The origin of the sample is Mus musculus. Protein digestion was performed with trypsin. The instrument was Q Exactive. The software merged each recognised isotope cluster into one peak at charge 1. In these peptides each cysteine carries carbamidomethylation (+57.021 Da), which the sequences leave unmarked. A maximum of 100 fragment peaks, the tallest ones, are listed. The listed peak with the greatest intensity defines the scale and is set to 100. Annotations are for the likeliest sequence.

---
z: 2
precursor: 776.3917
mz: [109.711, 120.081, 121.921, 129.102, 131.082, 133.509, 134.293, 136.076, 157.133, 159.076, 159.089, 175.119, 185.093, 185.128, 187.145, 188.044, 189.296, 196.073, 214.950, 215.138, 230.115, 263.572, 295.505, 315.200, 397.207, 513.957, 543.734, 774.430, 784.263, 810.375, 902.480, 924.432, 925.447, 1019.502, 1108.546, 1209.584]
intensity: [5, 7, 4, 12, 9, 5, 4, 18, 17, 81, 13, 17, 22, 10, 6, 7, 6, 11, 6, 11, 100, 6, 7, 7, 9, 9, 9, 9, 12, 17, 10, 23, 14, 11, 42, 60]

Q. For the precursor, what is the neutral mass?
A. From (m/z − 1.00728) × 2 we get 1550.769 Da.

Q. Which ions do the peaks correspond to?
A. y1 +R at 175.119, y7 at 810.375, y8 +N at 924.432, y10 +AL at 1108.546, y11 +T at 1209.584, b2 +SA at 159.076, b3 +A at 230.115, y9-H2O at 1019.502, a2 at 131.082, internal AI-CO at 157.133, internal AI at 185.128, internal IT-CO at 187.145, internal IT at 215.138, F immonium at 120.081

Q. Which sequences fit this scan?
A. SAAITALNSESNFAR - almost certain, 99%

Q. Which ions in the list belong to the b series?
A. b2 and b3.

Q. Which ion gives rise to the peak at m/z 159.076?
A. m/z 159.076 represents b2, namely the first 2 residues (SA), charge 1+.

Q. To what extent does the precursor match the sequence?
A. The error is 0.0 ppm, given a calculated m/z of 776.3917.

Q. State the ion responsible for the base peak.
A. The peak at m/z 230.115 comes from b3, that is, the first 3 residues (SAA), charge 1+.